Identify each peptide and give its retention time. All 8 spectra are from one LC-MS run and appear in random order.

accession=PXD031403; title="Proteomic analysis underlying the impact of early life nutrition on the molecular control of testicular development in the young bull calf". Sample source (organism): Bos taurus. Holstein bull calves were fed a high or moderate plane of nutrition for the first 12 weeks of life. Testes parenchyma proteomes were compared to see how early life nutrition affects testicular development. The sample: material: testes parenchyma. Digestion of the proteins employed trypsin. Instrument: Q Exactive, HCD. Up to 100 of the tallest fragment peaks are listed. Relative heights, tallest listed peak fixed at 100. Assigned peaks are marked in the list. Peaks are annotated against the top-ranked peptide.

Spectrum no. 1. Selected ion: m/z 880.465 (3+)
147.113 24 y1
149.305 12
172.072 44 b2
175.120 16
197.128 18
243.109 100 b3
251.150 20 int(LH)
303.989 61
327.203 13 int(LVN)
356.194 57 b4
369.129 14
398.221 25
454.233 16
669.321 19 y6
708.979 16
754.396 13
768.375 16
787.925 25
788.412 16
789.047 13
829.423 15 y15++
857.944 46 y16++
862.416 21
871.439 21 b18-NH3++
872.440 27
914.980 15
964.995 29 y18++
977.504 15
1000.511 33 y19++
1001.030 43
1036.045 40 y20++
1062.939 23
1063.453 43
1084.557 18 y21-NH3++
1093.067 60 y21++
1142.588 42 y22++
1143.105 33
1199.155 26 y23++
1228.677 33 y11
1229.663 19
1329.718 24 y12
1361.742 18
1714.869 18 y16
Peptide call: NGALVNAATLGAQETPLHLVASYNSK, almost certain
Recorded at 90.5 min

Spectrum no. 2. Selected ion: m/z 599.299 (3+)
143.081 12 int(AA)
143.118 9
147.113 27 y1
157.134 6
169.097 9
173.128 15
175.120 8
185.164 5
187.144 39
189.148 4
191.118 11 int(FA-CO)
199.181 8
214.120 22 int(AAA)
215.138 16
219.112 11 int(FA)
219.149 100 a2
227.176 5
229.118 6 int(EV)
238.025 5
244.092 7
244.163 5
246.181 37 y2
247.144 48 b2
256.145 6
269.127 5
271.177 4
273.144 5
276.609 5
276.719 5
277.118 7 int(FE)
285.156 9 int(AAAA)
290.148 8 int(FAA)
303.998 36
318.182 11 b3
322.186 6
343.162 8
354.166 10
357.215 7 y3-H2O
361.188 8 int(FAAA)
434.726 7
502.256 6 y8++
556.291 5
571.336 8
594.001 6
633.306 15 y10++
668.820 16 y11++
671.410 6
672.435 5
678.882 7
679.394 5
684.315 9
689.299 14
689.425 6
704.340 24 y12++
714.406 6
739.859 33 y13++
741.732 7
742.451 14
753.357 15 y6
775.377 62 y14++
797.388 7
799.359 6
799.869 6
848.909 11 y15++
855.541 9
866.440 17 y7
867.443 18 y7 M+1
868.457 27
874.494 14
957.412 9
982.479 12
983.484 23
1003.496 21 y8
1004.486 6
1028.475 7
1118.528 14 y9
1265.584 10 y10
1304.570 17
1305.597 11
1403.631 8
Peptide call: VFAAAAFDHIC(+57.02)AFEVK, almost certain
Recorded at 89.9 min

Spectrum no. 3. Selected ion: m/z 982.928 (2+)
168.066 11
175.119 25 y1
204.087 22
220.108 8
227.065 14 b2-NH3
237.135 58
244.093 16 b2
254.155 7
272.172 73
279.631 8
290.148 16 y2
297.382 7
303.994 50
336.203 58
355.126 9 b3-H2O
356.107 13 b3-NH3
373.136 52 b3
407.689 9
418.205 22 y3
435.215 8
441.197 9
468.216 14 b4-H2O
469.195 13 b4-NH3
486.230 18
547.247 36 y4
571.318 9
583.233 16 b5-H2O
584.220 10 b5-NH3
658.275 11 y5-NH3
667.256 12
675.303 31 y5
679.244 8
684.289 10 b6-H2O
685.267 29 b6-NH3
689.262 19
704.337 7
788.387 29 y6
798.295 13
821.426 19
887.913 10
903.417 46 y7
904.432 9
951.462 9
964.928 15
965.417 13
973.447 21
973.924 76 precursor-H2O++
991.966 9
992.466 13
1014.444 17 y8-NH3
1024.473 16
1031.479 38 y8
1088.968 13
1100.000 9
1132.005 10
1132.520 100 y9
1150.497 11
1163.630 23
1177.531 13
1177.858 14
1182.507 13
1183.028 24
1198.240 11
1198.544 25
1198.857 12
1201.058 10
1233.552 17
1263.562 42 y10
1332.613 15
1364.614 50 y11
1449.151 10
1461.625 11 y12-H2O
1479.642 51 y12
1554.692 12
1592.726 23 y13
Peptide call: QDELDTMTQDLQEQDR, almost certain
Recorded at 66.9 min

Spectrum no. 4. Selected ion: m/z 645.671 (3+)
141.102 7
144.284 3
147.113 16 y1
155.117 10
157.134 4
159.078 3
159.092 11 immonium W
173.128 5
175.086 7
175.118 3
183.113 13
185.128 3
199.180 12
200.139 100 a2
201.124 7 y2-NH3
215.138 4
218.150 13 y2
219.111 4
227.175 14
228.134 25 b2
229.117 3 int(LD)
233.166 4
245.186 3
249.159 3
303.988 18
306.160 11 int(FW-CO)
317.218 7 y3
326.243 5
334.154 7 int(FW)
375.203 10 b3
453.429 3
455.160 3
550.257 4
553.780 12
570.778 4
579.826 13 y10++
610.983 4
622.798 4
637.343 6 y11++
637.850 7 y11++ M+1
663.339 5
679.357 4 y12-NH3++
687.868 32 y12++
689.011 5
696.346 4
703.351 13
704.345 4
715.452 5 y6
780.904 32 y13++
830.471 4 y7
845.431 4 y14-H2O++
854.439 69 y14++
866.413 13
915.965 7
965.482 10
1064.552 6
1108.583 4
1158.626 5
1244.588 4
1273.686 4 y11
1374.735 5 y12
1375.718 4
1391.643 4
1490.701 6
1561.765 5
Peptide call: NIFWTDSQLDRIEVAK, almost certain
Recorded at 85.5 min

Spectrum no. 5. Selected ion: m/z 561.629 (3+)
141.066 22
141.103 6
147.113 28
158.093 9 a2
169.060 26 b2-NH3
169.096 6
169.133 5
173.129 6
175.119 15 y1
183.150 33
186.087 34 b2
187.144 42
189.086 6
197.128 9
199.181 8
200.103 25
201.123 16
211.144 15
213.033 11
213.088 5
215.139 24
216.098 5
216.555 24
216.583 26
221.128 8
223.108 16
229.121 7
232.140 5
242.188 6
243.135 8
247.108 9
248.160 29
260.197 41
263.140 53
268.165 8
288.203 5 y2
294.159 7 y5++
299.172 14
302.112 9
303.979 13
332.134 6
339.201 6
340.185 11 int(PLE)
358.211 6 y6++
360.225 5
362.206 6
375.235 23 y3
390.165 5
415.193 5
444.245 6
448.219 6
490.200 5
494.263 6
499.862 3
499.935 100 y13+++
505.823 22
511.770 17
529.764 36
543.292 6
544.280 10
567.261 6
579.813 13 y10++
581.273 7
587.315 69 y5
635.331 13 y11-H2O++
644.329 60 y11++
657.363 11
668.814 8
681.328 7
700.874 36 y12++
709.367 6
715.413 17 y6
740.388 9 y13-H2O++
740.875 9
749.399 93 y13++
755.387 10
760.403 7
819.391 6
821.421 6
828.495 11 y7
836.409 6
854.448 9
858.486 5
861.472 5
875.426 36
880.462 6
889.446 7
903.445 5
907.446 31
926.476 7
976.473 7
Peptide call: ANPLEENSLKPDSLR, almost certain
Recorded at 53.2 min

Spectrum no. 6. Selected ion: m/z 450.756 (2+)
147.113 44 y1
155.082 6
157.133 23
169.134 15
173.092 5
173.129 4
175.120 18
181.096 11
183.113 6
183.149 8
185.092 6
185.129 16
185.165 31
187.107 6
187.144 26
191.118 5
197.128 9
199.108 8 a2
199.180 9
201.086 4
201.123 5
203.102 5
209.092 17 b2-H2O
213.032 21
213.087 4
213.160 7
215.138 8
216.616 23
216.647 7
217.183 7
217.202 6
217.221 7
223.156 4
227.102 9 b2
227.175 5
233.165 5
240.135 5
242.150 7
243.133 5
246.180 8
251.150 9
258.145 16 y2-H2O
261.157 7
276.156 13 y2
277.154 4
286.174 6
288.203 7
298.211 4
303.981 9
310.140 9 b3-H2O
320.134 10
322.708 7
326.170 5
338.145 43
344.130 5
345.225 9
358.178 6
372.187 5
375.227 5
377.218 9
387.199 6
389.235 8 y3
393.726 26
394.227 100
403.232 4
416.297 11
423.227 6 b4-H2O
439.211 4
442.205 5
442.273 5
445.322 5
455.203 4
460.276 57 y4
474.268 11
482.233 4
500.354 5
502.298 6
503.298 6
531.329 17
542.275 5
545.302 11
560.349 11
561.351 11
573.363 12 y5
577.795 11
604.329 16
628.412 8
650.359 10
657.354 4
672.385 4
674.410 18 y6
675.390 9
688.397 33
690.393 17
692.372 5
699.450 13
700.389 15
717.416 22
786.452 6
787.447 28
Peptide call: EPTIALEK, almost certain
Recorded at 40.9 min

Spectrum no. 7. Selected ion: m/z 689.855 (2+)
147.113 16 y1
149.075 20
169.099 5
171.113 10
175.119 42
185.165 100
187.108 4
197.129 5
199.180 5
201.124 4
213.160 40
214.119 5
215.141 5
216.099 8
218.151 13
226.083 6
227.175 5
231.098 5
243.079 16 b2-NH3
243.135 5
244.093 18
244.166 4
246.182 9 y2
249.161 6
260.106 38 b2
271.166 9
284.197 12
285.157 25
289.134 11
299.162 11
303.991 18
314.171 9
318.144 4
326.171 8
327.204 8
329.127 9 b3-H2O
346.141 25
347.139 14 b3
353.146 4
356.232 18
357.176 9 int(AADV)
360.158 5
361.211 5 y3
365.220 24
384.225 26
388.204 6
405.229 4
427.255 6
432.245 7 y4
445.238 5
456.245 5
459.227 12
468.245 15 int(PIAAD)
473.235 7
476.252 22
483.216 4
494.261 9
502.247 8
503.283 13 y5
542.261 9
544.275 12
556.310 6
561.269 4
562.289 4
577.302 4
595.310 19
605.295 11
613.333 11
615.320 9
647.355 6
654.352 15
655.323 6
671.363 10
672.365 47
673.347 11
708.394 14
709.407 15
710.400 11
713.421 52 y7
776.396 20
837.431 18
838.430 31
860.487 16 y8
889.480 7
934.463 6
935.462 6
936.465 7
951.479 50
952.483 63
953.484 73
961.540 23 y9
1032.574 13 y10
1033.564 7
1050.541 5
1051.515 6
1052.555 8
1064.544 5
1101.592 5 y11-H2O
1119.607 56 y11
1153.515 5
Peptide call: MQSATFPIAADVK, almost certain
Recorded at 66.5 min

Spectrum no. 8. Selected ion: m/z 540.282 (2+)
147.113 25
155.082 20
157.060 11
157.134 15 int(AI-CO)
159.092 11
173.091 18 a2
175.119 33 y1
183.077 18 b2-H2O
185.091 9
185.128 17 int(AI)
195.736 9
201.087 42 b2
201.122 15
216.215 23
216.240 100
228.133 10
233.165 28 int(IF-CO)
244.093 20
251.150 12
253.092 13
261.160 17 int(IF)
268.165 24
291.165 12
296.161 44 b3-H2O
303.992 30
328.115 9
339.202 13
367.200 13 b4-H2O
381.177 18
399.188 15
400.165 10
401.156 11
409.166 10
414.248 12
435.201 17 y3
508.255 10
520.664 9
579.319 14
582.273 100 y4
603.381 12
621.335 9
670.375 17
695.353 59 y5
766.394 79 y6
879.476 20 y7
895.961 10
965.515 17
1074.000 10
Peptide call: EAIAIFMER, almost certain
Recorded at 76.8 min